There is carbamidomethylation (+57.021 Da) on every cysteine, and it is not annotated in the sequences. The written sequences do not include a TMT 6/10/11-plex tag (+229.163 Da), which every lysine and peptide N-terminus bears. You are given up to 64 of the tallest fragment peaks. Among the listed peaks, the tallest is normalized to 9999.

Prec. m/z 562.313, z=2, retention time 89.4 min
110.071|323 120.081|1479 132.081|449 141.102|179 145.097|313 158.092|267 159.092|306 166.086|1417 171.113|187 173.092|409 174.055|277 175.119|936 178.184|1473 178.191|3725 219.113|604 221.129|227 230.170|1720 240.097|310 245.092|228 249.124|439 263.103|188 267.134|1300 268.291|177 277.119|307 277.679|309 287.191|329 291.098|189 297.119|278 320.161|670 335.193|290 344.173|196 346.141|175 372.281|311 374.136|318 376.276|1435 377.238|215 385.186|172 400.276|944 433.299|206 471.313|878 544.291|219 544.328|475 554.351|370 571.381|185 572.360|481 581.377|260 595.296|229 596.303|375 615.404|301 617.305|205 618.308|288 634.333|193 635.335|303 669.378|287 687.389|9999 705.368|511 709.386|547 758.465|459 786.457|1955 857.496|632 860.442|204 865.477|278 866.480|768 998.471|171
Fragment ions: imm. F 120.081 | int(AT-CO) 145.097 | y1 166.086 | int(VA) 171.113 | int(AT) 173.092 | tag ion 230.170 | y2-H2O 249.124 | y2 267.134 | b1 287.191 | y3-H2O 320.161 | a2 372.281 | b2 400.276 | b3 471.313 | b4-H2O 554.351 | b4 572.360 | b5-H2O 669.378 | b5 687.389 | a6 758.465 | b6 786.457 | b7 857.496
Best match: GLATDVATF
Confidence in the match: very high, 99%
PTMs: only the fixed ones
Formula: C48[13C]4H83N10[15N]O16
Monoisotopic mass: 1122.6124 Da
Explained intensity: 56%
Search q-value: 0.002
Organism: Homo sapiens
Observed mass: 1122.611 Da
Order not shown by the fragments: none

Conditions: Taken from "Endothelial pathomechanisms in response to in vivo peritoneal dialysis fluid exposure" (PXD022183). The sample derives from Homo sapiens. The protein sample was treated with trypsin for digestion. These are HCD spectra acquired on Q Exactive.